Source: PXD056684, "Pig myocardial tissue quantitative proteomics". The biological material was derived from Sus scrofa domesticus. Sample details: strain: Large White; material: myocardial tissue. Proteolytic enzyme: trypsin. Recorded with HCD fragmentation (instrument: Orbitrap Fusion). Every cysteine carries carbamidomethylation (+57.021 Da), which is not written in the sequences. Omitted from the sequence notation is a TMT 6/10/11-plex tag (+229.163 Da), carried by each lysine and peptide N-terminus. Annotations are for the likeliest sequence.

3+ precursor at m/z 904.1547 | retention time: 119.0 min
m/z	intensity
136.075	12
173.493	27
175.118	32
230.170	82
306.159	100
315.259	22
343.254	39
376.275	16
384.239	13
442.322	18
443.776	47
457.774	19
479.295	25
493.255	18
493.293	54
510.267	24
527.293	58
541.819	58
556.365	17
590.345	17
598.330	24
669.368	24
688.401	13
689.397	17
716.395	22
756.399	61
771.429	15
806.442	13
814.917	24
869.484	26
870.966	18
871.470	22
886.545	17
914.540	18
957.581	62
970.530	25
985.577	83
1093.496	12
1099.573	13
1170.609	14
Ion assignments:
175.118: y1
527.293: y5
598.330: y6
669.368: y7
756.399: y8
869.484: y9
970.530: y10
1099.573: y11
1170.609: y12
814.917: y16^2
384.239: b5^2
914.540: b6
457.774: b6^2
985.577: b7
493.293: b7^2
541.819: b8^2
590.345: b9^2
689.397: b11^2
806.442: b13^2
870.966: b14^2
510.267: y5-NH3
886.545: a6
957.581: a7
136.075: immonium Y
230.170: whole tag
871.470: b14^2+i
Suggested sequence: RPLGNFAPPPTYAETLSAAPPASR
Match probability: 0.99
Also possible: none
PTMs: only the fixed ones
Chemical formula: C120[13C]4H193N32[15N]O35
Precursor error: -0.7 ppm
Intensity explained: 68%
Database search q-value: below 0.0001
Measured neutral mass: 2709.442 Da